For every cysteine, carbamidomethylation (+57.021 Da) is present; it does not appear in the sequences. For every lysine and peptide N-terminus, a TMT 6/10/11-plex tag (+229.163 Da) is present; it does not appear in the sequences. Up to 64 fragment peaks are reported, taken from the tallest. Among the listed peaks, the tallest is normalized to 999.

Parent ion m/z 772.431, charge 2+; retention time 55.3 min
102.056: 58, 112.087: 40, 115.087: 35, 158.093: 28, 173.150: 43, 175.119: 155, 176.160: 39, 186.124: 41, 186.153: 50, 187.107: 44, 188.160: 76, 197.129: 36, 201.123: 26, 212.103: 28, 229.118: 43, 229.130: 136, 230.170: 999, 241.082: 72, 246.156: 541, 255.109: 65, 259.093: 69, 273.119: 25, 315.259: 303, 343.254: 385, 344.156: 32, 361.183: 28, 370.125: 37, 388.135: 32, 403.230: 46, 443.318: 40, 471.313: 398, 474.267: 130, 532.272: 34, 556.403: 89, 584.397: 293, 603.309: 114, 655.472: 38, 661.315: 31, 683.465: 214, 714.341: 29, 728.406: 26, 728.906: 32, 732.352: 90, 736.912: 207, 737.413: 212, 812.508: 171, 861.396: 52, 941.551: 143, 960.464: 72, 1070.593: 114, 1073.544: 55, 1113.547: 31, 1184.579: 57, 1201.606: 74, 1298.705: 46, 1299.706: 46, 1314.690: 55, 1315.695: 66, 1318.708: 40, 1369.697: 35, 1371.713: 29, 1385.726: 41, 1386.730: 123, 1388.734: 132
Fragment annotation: {"246.156": "y2+", "361.183": "y3+", "474.267": "y4+", "603.309": "y5+", "732.352": "y6+", "861.396": "y7+", "960.464": "y8+", "1073.544": "y9+", "1201.606": "y10+", "343.254": "b1+", "471.313": "b2+", "584.397": "b3+", "683.465": "b4+", "812.508": "b5+", "941.551": "b6+", "1070.593": "b7+", "1298.705": "b9+", "229.130": "y2-NH3+", "344.156": "y3-NH3+", "714.341": "y6-H2O+", "1184.579": "y10-NH3+", "315.259": "a1+", "443.318": "a2+", "556.403": "a3+", "655.472": "a4+", "201.123": "internal VE-CO", "229.118": "internal VE", "241.082": "internal EE-H2O", "259.093": "internal EE", "370.125": "internal EEE-H2O", "388.135": "internal EEE", "102.056": "immonium E", "112.087": "immonium R-NH3", "230.170": "intact tag", "1299.706": "b9+ isotope"}
Rank 1: IQLVEEELDRA (99%)
PTMs: only the fixed ones
Elemental formula: C64[13C]4H115N16[15N]O23
Bond coverage: 9 of 10
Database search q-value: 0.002
Cleavage: one end was not made by the enzyme
Residues whose order the peaks leave open: R10-A11

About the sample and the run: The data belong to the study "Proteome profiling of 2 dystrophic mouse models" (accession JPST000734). The biological material was derived from Mus musculus. Sample conditions: strain: C57BL/6 background; material: tibialis anterior muscle; health: mixed: healthy and Duchenne muscular dystrophy models; time: 16 weeks of age; multiplexed genotypes: wild type, mdx, mdx52 (3 mice each); fraction: IEF fraction 21. Digestion of the proteins employed trypsin. Setup: Q Exactive, HCD.